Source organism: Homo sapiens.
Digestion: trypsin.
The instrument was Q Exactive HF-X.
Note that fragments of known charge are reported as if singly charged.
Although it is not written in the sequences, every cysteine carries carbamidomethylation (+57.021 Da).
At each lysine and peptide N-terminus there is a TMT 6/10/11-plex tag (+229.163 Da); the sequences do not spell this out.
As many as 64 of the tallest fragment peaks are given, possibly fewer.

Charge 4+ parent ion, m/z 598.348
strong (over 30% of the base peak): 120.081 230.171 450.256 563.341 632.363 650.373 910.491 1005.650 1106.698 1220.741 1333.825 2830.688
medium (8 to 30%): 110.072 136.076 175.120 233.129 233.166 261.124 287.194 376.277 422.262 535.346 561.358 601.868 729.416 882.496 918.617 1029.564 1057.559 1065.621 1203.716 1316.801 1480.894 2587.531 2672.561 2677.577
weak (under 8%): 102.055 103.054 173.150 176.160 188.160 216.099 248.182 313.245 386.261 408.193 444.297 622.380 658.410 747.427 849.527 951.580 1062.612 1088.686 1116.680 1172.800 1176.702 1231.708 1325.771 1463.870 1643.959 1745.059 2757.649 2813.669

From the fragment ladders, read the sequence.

Neutral mass 2389.363 Da (precursor m/z 598.348, 4+).

y series, C-terminal residue first, counted from water plus a proton (19.018):
y1 376.277: +357.259 = K(+229.16)
y3 561.358: +185.081 = perhaps A + N, or G + Q (order unknown)
y4 918.617: +357.259 = K(+229.16)
y5 1005.650: +87.033 = S
y6 1106.698: +101.048 = T
y7 1220.741: +114.043 = N
y8 1333.825: +113.084 = L/I
y9 1480.894: +147.069 = F
y10 1643.959: +163.065 = Y
How far from the last y ion to MH+? 746.41 = a stretch that the mass alone does not identify

b ladder as read from the N-terminus, with a proton (1.007) as the base:
b1 287.194: +286.187 = G with the terminal +229.16
b2 450.256: +163.062 = Y
b3 563.341: +113.085 = L/I
b4 650.373: +87.032 = S
b5 747.427: +97.054 = P
b6 910.491: +163.064 = Y
b7 1057.559: +147.068 = F

That gives GYLSPYFLNTSK<185.081>K; these steps do not settle the rest. Each L may be isoleucine.

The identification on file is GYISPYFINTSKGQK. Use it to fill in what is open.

185.081 Da is GQ, whose residues add up to 185.080.
Whole peptide: calculated 2389.361 Da, measured 2389.363.

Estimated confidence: very high
What each peak is: 376.277 is y1 +K; 561.358 is y3 +GQ; 918.617 is y4 +K; 1005.650 is y5 +S; 1106.698 is y6 +T; 1220.741 is y7 +N; 1333.825 is y8 +I; 1480.894 is y9 +F; 1643.959 is y10 +Y; 287.194 is b1 +G; 450.256 is b2 +Y; 563.341 is b3 +I; 650.373 is b4 +S; 747.427 is b5 +P; 910.491 is b6 +Y; 1057.559 is b7 +F; 1088.686 is y6-H2O; 1203.716 is y7-NH3; 601.868 is y7-H2O 2+; 1316.801 is y8-NH3; 658.410 is y8-H2O 2+; 1463.870 is y9-NH3; 632.363 is b4-H2O; 729.416 is b5-H2O; 422.262 is a2; 535.346 is a3; 622.380 is a4; 882.496 is a6; 1029.564 is a7; 216.099 is internal NT; 233.129 is internal PY-CO; 261.124 is internal PY; 408.193 is internal PYF; 120.081 is F immonium; 136.076 is Y immonium; 230.171 is whole tag